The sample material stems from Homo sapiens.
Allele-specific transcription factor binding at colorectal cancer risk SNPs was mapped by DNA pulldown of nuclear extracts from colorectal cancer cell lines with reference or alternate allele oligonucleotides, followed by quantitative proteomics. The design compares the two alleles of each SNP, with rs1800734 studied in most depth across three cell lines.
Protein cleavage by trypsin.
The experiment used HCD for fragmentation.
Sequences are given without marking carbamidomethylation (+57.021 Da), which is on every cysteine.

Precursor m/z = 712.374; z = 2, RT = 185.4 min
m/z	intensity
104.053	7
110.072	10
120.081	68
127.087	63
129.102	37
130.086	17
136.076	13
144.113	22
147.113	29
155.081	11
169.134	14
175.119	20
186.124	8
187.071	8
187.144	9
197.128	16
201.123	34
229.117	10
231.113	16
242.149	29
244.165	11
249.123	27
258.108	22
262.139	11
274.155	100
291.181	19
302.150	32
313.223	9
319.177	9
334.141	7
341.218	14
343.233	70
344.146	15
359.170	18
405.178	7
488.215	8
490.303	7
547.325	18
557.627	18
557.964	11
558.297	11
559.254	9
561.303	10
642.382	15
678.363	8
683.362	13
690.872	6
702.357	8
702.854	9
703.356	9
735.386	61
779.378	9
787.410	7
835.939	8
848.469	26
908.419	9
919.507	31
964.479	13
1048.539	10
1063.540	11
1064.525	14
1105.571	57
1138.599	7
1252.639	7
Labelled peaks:
  147.113 y1
  343.233 y3
  490.303 y4
  547.325 y5
  678.363 y6
  735.386 y7
  848.469 y8
  919.507 y9
  1105.571 y11
  1252.639 y12
  319.177 b2
  129.102 y1-H2O
  130.086 y1-NH3
  302.150 b2-NH3
  359.170 b3-NH3
  488.215 b4-NH3
  559.254 b5-NH3
  144.113 a1
  291.181 a2
  169.134 int PV-CO
  187.071 int GE
  197.128 int PV
  242.149 int AIG
  258.108 int GEA
  334.141 int FGE
  405.178 int FGEA
  104.053 M immonium
  120.081 F immonium
Candidate peptides:
1. (+43.01)-KFGEAIGMGFPVK 0.99
Modifications: carbamylation on the N-terminus | Chemical formula: C66H102N16O17S | Calculated monoisotopic mass: 1422.7330 Da | Share of listed intensity explained: 53% | From protein: General transcription factor II-I (GTF2I, P78347) | Precursor neutral mass: 1422.733 Da | Order not fixed by the main ion series: G3-E4, P11-V12